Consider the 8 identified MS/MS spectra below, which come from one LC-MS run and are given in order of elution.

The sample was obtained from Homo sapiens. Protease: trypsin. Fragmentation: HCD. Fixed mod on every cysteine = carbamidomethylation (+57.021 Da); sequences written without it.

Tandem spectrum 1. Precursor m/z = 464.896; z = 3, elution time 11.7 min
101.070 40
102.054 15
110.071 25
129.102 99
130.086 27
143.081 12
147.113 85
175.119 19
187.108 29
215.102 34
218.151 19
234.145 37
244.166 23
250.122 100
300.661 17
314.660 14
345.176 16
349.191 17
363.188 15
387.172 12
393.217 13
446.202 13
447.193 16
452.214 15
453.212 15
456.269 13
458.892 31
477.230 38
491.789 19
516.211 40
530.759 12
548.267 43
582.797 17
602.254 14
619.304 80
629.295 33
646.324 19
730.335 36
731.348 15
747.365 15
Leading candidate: QM[Oxidation]KELQAANESK [almost certain, 99%]
Source protein: Switch-associated protein 70 (SWAP70, Q9UH65)
Peak annotations: {"y1": 147.113, "y2": 234.145, "y3": 363.188, "y4": 477.230, "y5": 548.267, "y6": 619.304, "y7": 747.365, "b5": 646.324, "y1-H2O": 129.102, "y1-NH3": 130.086, "y3-H2O": 345.176, "y7-NH3": 730.335, "b3-NH3": 387.172, "b4-NH3": 516.211, "b5-NH3": 629.295, "b5-H2O(2+)": 314.660, "a1": 101.070, "prec-H2O(3+)": 458.892, "internal AA": 143.081, "Imm-E": 102.054}

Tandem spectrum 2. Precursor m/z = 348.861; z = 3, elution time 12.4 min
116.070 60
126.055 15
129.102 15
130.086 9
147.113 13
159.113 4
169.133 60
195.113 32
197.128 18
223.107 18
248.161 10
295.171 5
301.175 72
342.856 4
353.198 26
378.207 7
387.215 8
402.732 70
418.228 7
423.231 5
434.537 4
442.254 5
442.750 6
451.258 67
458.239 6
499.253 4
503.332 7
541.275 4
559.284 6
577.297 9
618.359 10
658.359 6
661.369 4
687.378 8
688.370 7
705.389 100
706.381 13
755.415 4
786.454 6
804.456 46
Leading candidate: [Acetyl]-TPVSDRVTK [almost certain, 99%]
Source protein: Albumin (ALB, P02768)
Peak annotations: {"y1": 147.113, "y2": 248.161, "y4": 503.332, "y5": 618.359, "y6": 705.389, "y6(2+)": 353.198, "y7": 804.456, "y7(2+)": 402.732, "y8(2+)": 451.258, "y8(3+)": 301.175, "y1-H2O": 129.102, "y1-NH3": 130.086, "y6-H2O": 687.378, "y7-H2O": 786.454, "y8-H2O(2+)": 442.254, "y8-NH3(2+)": 442.750, "b2-H2O": 223.107, "a1": 116.070, "prec-H2O(3+)": 342.856, "internal PV-CO": 169.133, "internal PV": 197.128, "internal VSDR": 458.239}

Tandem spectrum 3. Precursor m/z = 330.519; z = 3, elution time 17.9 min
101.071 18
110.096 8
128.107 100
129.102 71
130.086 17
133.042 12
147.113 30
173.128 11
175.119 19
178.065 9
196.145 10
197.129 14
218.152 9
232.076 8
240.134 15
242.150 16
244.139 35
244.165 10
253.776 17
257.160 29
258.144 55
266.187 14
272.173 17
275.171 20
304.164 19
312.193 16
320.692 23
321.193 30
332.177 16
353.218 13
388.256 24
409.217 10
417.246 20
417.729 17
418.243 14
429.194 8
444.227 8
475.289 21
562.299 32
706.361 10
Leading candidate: [Acetyl]-LKCASLQK [almost certain, 99%]
Source protein: Albumin (ALB, P02768)
Peak annotations: {"y1": 147.113, "y2": 275.171, "y3": 388.256, "y4": 475.289, "y6": 706.361, "y7(2+)": 417.729, "b3": 444.227, "y1-H2O": 129.102, "y1-NH3": 130.086, "y2-H2O": 257.160, "y2-NH3": 258.144, "y7-NH3(2+)": 409.217, "b2-H2O": 266.187, "a1": 128.107, "Imm-Q": 101.071, "Imm-C(cam)": 133.042}

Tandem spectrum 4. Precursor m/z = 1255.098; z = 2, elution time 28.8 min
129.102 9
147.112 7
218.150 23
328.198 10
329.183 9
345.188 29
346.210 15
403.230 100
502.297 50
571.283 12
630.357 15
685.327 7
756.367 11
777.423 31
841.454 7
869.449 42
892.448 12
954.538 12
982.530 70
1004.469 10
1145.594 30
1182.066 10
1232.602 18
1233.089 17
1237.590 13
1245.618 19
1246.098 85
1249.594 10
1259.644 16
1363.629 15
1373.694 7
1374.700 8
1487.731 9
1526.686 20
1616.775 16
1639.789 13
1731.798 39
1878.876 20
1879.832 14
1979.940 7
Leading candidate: TSRPENAIIYNNNEDFQVGQAK isolated at M+1 [highly likely, 90%]
Source protein: Transketolase (TKT, P29401)
Peak annotations: {"y1": 147.112, "y2": 218.150, "y3": 346.210, "y4": 403.230, "y5": 502.297, "y6": 630.357, "y7": 777.423, "y8": 892.448, "y11": 1249.594, "y12": 1363.629, "y13": 1526.686, "y14": 1639.789, "b3": 345.188, "b5": 571.283, "b6": 685.327, "b7": 756.367, "b8": 869.449, "b9": 982.530, "b10": 1145.594, "b11": 1259.644, "b12": 1373.694, "b13": 1487.731, "b14": 1616.775, "b15": 1731.798, "b16": 1878.876, "y1-H2O": 129.102, "y3-H2O": 328.198, "y3-NH3": 329.183, "y9-NH3": 1004.469, "a8": 841.454, "a9": 954.538, "prec-H2O(2+)": 1245.618, "prec-NH3(2+)": 1246.098, "b12 iso1": 1374.700}

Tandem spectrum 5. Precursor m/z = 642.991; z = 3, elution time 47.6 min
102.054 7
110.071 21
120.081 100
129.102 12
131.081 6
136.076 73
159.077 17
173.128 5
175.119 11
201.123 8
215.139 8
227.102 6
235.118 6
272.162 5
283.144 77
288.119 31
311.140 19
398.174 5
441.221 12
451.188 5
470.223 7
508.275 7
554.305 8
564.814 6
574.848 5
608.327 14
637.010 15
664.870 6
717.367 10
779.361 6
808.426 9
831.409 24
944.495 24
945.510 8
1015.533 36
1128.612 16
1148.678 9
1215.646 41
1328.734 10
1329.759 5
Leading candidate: FYSAEISLALNYLHER isolated at M+1 [highly likely, 90%]
Source protein: Protein kinase C iota type (PRKCI, P41743)
Peak annotations: {"y1": 175.119, "y3": 441.221, "y4": 554.305, "y5": 717.367, "y6": 831.409, "y7": 944.495, "y8": 1015.533, "y8(2+)": 508.275, "y9": 1128.612, "y9(2+)": 564.814, "y10": 1215.646, "y10(2+)": 608.327, "y11": 1328.734, "y11(2+)": 664.870, "y14(2+)": 808.426, "b2": 311.140, "b3": 398.174, "a2": 283.144, "internal SA-CO": 131.081, "internal SA": 159.077, "internal IS-CO": 173.128, "internal IS": 201.123, "internal SLA": 272.162, "internal SAE": 288.119, "Imm-E": 102.054, "Imm-H": 110.071, "Imm-F": 120.081, "Imm-Y": 136.076}

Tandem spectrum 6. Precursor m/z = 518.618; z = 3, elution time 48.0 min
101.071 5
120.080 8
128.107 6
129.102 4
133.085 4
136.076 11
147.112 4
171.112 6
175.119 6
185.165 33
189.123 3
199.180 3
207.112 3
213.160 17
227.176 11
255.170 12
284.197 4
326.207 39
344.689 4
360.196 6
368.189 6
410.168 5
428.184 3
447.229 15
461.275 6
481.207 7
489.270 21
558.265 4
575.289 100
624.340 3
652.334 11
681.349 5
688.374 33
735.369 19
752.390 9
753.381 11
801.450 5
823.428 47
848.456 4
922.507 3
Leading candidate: [Acetyl]-LVAYYTLIGASGQR [highly likely, 90%]
Source protein: Complement C3 (C3, P01024)
Peak annotations: {"y1": 175.119, "y3": 360.196, "y4": 447.229, "y6": 575.289, "y7": 688.374, "y7(2+)": 344.689, "y8": 801.450, "b2": 255.170, "b3": 326.207, "b4": 489.270, "b5": 652.334, "b6": 753.381, "y6-NH3": 558.265, "b6-H2O": 735.369, "b7-H2O": 848.456, "a1": 128.107, "a2": 227.176, "a4": 461.275, "a5": 624.340, "internal VA": 171.112, "internal LIG": 284.197, "internal YYT-H2O": 410.168, "internal YYT": 428.184, "Imm-Q": 101.071, "Imm-Y": 136.076}

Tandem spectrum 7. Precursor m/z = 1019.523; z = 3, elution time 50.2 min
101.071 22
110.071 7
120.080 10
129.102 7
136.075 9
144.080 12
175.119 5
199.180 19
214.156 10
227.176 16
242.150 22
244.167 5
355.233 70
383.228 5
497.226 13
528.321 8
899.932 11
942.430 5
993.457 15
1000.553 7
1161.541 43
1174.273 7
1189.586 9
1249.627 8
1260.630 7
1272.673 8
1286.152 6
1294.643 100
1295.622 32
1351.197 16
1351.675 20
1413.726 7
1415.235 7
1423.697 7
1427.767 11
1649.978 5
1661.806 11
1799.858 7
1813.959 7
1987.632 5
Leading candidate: LLQLPLGFLYVHHTYVPAPPCTDFTR isolated at M+1 [highly likely, 90%]
Source protein: N-acetylmuramoyl-L-alanine amidase (PGLYRP2, Q96PD5)
Peak annotations: {"y1": 175.119, "y8": 993.457, "y8(2+)": 497.226, "y10": 1161.541, "y11": 1260.630, "y12": 1423.697, "y14": 1661.806, "y15(2+)": 899.932, "y20(2+)": 1189.586, "y22(2+)": 1294.643, "y23(2+)": 1351.197, "y24(2+)": 1415.235, "b2": 227.176, "b3": 355.233, "y22-NH3(2+)": 1286.152, "a2": 199.180, "internal LQ-CO": 214.156, "internal LQ": 242.150, "internal PLGFL": 528.321, "Imm-Q": 101.071, "Imm-H": 110.071, "Imm-F": 120.080, "Imm-Y": 136.075}

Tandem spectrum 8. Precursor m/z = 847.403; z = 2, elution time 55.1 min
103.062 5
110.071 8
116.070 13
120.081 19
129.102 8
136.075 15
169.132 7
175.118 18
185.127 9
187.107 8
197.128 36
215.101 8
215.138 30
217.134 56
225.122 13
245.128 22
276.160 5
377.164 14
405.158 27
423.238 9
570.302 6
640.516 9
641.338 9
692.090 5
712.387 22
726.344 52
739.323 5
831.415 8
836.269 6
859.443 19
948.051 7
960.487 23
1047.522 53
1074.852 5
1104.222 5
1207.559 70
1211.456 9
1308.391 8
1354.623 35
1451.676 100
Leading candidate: [Acetyl]-TVPFCSTFAAFFTR [almost certain, 99%]
Source protein: Transketolase (TKT, P29401)
Peak annotations: {"y1": 175.118, "y3": 423.238, "y4": 570.302, "y5": 641.338, "y6": 712.387, "y7": 859.443, "y8": 960.487, "y9": 1047.522, "y10": 1207.559, "y11": 1354.623, "y12": 1451.676, "y12(2+)": 726.344, "b2-H2O": 225.122, "a1": 116.070, "a2": 215.138, "internal VP-CO": 169.132, "internal VP": 197.128, "internal PF-CO": 217.134, "internal PF": 245.128, "internal PFC": 405.158, "Imm-F": 120.081}